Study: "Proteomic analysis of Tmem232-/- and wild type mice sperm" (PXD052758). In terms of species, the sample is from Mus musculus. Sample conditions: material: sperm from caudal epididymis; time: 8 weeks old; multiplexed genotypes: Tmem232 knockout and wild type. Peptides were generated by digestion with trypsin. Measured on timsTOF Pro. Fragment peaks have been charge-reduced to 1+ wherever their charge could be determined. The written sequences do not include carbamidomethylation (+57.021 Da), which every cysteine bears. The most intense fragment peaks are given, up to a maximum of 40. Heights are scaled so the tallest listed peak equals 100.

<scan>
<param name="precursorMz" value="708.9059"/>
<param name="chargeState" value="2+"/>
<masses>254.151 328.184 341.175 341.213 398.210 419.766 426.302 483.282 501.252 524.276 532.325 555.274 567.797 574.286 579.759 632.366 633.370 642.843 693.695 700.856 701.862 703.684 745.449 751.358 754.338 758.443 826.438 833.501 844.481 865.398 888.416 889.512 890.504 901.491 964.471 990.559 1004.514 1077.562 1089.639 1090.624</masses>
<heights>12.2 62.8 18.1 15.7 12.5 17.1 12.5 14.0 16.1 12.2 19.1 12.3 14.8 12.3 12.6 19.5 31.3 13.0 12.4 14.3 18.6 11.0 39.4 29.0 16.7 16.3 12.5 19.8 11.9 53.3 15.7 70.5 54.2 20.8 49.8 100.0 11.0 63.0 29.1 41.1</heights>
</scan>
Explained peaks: b3 (328.184) | y6 (632.366) | y7 (745.449) | y9 (889.512) | y10 (990.559) | y11 (1089.639)
Proposed sequence: LDVVTGSLTVLSGR, probability 90%
Theoretical neutral mass: 1415.7984 Da; Precursor mass error: -0.8 ppm; Share of listed intensity explained: 31%; Protein's organism: Mus musculus; Order taken from the database: L1-V3, G6-S7, T9-R14